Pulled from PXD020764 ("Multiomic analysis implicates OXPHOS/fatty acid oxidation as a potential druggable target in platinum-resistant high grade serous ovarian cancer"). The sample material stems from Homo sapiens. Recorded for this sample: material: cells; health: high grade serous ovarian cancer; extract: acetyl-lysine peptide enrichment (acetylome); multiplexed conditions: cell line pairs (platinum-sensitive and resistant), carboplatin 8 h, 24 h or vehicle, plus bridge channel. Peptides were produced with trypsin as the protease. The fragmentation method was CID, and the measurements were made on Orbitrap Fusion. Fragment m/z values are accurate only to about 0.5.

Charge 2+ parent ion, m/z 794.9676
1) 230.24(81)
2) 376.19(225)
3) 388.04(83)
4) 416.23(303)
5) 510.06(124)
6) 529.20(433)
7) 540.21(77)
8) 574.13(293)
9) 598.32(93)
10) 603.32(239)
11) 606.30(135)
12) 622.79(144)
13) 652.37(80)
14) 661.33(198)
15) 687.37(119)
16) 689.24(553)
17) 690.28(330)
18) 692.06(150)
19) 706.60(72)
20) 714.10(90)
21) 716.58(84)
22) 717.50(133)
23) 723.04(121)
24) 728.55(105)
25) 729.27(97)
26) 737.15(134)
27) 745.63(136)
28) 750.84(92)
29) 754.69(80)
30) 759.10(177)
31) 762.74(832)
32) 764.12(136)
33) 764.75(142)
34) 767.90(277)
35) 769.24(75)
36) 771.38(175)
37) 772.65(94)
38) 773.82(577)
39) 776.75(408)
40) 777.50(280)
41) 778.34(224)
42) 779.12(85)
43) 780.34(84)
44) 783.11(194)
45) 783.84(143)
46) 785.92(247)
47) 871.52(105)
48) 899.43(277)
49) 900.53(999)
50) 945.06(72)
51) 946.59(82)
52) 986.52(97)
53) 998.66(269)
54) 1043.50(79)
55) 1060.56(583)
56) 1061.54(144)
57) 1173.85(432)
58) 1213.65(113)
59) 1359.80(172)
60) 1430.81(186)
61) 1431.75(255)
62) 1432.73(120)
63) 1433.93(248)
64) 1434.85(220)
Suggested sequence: [TMT6plex]-WLC[Carbamidomethyl]PLSGK[Acetyl]K[TMT6plex] (prob. 99%)
Modifications: a TMT 6/10/11-plex tag on the N-terminus, carbamidomethylation on C3, acetylation on K8 and a TMT 6/10/11-plex tag on K9
Theoretical neutral mass: 1587.9213 Da
Precursor error: -0.4 ppm
Cleavages seen: 6 of 8
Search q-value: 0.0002
From protein: Serrate RNA effector molecule homolog (SRRT, Q9BXP5)
Protein's organism: Homo sapiens
Neutral mass: 1587.921 Da
Fragment matches:
- y1+, 376.19
- b1+, 416.23
- b2+, 529.20
- y3+, 603.32
- a3+, 661.33
- b3+, 689.24
- b4-NH3+, 769.24
- precursor-H2O++, 785.92
- b5+, 899.43
- y6+, 900.53
- b6+, 986.52
- y7+, 1060.56
- y7+ 13C, 1061.54
- y8+, 1173.85
- b8+, 1213.65